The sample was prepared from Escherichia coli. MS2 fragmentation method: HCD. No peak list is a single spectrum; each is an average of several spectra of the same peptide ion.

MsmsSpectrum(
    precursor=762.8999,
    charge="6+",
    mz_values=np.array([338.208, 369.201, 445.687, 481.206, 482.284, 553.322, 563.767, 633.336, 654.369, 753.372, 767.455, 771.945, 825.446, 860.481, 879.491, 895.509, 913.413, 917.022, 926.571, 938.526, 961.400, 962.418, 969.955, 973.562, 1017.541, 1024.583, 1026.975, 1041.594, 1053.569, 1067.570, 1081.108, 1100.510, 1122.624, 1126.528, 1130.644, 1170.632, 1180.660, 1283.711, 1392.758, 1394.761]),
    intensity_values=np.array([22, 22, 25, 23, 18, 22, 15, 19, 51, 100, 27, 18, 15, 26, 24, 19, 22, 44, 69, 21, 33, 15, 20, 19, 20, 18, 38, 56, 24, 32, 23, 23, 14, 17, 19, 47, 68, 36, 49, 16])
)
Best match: M[Oxidation]DGNKQEAALGAGAAHSEALNFIVNTILAQKPELSAQLTAIGHR [90%]
Monoisotopic mass: 4571.3555 Da; Matched intensity: 47%; Cleavages seen: 19 of 43; Organism: Escherichia coli; Stretches of unproven order: M1-A8, L10-A19, N25-T26, A29-K31, P32-L34, S35-A36, G42-R44
Matched peaks:
y3: 369.201
b8++: 445.687
b9++: 481.206
y4: 482.284
y5: 553.322
y6: 654.369
y7: 767.455
y16++: 860.481
y8: 895.509
b19++: 913.413
y17++: 917.022
b9: 961.400
b9 13C: 962.418
b20++: 969.955
y18++: 973.562
b21++: 1026.975
y10: 1053.569
y20++: 1081.108
b22++: 1100.510
y21++: 1130.644
y13: 1392.758